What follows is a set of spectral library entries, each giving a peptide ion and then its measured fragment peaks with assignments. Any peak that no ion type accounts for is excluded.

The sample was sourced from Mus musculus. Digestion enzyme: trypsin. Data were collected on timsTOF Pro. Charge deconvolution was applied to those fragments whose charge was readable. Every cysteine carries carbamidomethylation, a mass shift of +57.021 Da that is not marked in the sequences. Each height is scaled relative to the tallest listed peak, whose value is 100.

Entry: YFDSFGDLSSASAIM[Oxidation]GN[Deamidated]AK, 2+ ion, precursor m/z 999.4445
218.1492 <3%>(y2+) 283.1402 <6%>(a2+) 311.1349 <5%>(b2+) 390.1954 <8%>(y4+) 426.1643 <18%>(b3+) 485.2013 <4%>(a4+) 495.1838 <9%>(b4-H2O+) 513.1960 <15%>(b4+)
537.2303 <21%>(y5+) 632.2704 <10%>(a5+) 642.2537 <5%>(b5-H2O+) 650.3151 <11%>(y6+) 660.2648 <10%>(b5+) 699.2773 <2%>(b6-H2O+) 717.2814 <3%>(b6+) 721.3531 <9%>(y7+)
744.3884 <3%>(y8-CH4SO+) 790.3754 <3%>(y8-H2O+) 808.3838 <30%>(y8+) 814.3047 <4%>(b7-H2O+) 832.3146 <24%>(b7+) 879.4232 <15%>(y9+) 902.4553 <4%>(y10-CH4SO+) 927.3864 <5%>(b8-H2O+)
945.3976 <18%>(b8+) 948.4384 <6%>(y10-H2O+) 966.4522 <28%>(y10+) 989.4871 <6%>(y11-CH4SO+) 1014.4190 <4%>(b9-H2O+) 1032.4301 <8%>(b9+) 1053.4866 <43%>(y11+) 1166.5699 <12%>(y12+)
1172.4803 <4%>(b11-H2O+) 1190.5031 <2%>(b11+) 1274.6228 <2%>(y14-CH4SO+) 1281.6033 <5%>(y13+) 1338.6190 <19%>(y14+) 1485.6953 <3%>(y15+) 1687.7343 <6%>(y17+) 1997.8790 <100%>(precursor+)
How sure: highly likely, 95%

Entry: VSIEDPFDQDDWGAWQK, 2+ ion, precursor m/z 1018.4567
275.1701 <11%>(y2+) 282.1760 <11%>(b3-H2O+) 358.1574 <16%>(internal IED) 411.2198 <9%>(b4-H2O+) 429.2330 <11%>(b4+) 445.1889 <23%>(internal SIED) 461.2452 <24%>(y3+) 544.2621 <53%>(b5+)
589.3070 <16%>(y5+) 718.2635 <9%>(internal PFDQDD) 775.3833 <19%>(y6+) 788.3771 <18%>(b7+) 868.8683 <9%>(y14++) 890.4020 <22%>(y7+) 925.4122 <7%>(y15++) 1005.4372 <13%>(y8+)
1009.4330 <13%>(precursor-H2O++) 1243.4940 <8%>(b11-H2O+) 1492.6460 <87%>(y12+) 2035.8993 <100%>(precursor+)
How sure: almost certain, 99%

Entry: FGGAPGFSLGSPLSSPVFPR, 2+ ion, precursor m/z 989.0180
262.1170 <4%>(b3+) 419.2404 <3%>(y3+) 487.2265 <3%>(b6+) 502.2679 <2%>(internal PGFSL) 598.3311 <3%>(y5-NH3+) 606.3018 <6%>(a7+) 615.3612 <17%>(y5+) 634.2963 <10%>(b7+)
702.3920 <4%>(y6+) 721.3326 <4%>(b8+) 745.9120 <2%>(y14++) 789.4256 <16%>(y7+) 816.3997 <9%>(b9-H2O+) 834.4159 <10%>(b9+) 960.4500 <3%>(b11-H2O+) 978.4680 <9%>(b11+)
980.0026 <5%>(precursor-H2O++) 999.5662 <27%>(y9+) 1086.5950 <6%>(y10+) 1143.6194 <22%>(y11+) 1188.6031 <2%>(b13+) 1256.7053 <5%>(y12+) 1343.7393 <7%>(y13+) 1626.8835 <5%>(y16-H2O+)
1644.8813 <100%>(y16+) 1715.9163 <6%>(y17+) 1977.0306 <86%>(precursor+)
How sure: almost certain, 99%